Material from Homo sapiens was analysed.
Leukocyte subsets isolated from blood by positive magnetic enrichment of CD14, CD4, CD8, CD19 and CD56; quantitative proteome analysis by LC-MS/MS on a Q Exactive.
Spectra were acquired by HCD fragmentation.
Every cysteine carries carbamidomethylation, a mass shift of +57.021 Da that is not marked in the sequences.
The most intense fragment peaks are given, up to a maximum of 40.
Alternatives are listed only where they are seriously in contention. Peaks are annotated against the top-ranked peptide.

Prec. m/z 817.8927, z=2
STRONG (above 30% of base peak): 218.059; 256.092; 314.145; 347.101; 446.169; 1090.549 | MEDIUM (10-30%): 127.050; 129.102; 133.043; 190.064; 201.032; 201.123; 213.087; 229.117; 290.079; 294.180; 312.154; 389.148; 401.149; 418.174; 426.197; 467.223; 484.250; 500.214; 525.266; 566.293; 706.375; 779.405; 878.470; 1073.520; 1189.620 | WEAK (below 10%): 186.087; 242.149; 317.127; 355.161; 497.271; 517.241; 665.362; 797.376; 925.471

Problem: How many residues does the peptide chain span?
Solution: Residue count: 15.

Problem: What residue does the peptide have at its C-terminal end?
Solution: Residue: phenylalanine (F).

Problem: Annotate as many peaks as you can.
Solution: y2+ 294.180; y5+ 566.293; y6+ 665.362; y7+ 779.405; y8+ 878.470; y10+ 1090.549; y11+ 1189.620; b2+ 218.059; b3+ 347.101; b4+ 446.169; y10-NH3+ 1073.520; a2+ 190.064; a4+ 418.174; int. GQ 186.087; int. EV-CO 201.123; int. PD 213.087; int. EV 229.117; int. CE 290.079; int. VPD 312.154; int. CEV 389.148; int. PDVN 426.197; int. PDVNV 525.266; imm. C(cam) 133.043

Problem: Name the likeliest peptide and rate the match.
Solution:
* GCEVVPDVNVSGQKF	confident, 99%

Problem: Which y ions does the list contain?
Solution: y2, y5, y6, y7, y8, y10 and y11.

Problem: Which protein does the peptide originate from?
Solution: Fermitin family homolog 3 (FERMT3, Q86UX7), residues 406 to 420.

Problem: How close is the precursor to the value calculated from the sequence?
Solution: Expected m/z 817.8958; deviation -3.8 ppm.